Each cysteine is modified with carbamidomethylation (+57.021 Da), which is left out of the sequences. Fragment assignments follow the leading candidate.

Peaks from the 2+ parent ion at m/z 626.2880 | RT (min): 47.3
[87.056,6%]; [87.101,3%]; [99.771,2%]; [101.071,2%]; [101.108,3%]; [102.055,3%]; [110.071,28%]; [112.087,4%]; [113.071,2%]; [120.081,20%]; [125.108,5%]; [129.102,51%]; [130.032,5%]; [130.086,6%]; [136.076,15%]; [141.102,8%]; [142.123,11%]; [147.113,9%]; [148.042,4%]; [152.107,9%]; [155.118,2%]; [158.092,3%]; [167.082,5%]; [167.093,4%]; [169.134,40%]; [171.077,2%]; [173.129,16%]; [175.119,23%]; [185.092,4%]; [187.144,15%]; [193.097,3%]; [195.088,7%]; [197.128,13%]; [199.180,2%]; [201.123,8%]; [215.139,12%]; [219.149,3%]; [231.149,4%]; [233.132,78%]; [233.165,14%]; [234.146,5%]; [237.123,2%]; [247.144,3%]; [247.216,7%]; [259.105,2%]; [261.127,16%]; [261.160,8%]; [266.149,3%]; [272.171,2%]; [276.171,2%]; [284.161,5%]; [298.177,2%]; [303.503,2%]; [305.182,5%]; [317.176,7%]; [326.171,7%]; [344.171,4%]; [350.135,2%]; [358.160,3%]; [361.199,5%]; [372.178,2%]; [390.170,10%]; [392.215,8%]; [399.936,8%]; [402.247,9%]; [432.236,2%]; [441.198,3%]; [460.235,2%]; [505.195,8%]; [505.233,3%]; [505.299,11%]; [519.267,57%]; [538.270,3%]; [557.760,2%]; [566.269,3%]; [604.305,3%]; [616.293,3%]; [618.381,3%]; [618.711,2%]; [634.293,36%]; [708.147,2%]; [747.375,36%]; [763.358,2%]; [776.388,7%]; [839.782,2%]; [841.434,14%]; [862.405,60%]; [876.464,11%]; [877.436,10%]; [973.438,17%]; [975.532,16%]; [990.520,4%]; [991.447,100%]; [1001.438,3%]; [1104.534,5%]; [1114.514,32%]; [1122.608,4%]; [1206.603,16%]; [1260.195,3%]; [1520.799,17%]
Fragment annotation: 175.119 y1; 361.199 y2; 432.236 y3; 519.267 y4; 634.293 y5; 747.375 y6; 862.405 y7; 991.447 y8; 1104.534 y9; 261.127 b2; 390.170 b3; 505.195 b4; 158.092 y1-17; 344.171 y2-17; 973.438 y8-18; 197.128 b2-64; 326.171 b3-64; 441.198 b4-64; 233.132 a2; 358.160 IED internal; 102.055 imm. E; 112.087 imm. R-17
Peptide matches:
  M[Oxidation]IEDIDSAWR, confident, 99%
Error: +1.0 ppm; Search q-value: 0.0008; Protein's organism: Schistosoma mansoni; Observed mass: 1250.561 Da; Order not fixed by the main ion series: none

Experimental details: Taxonomy: Schistosoma mansoni. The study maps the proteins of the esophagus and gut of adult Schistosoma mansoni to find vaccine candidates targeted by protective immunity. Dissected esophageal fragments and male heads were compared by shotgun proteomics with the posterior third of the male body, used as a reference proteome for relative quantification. Recorded for this sample: material: esophageal fragment; time: adult, 45 days after mouse infection. Digestion: trypsin.